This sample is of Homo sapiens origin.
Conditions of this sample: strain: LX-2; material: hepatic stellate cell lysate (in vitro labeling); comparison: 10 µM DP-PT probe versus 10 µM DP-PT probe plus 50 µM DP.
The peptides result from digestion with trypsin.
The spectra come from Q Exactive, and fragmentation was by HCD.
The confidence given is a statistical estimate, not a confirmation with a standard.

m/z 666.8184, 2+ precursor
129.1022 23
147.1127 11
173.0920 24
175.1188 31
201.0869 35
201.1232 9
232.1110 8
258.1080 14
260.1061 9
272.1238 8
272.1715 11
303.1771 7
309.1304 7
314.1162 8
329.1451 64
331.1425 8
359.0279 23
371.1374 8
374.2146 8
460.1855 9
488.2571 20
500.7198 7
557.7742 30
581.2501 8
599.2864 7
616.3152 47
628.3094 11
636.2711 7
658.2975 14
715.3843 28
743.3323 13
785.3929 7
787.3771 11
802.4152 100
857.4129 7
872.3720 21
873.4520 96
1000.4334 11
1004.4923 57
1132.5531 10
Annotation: 175.1188 y1; 303.1771 y2; 374.2146 y3; 488.2571 y4; 616.3152 y5; 715.3843 y6; 802.4152 y7; 873.4520 y8; 1004.4923 y9; 1132.5531 y10; 201.0869 b2; 329.1451 b3; 460.1855 b4; 599.2864 y5-NH3; 785.3929 y7-NH3; 557.7742 y10-H2O^2; 173.0920 a2; 232.1110 int QM-CO; 258.1080 int EQ; 260.1061 int QM; 331.1425 int QMA
Proposed peptide: AEQMASVQNAQR
Est. probability: 99%
Not ruled out: none in contention
Modified residues: none
Mass error: -2.2 ppm
Share of listed intensity explained: 74%
Cleavages seen: 10 of 11
Protein: Tight junction protein 2 (TJP2, Q9UDY2)
Residues: 665-676
Organism: Homo sapiens
Precursor neutral mass: 1331.622 Da
Order not shown by the fragments: A1-E2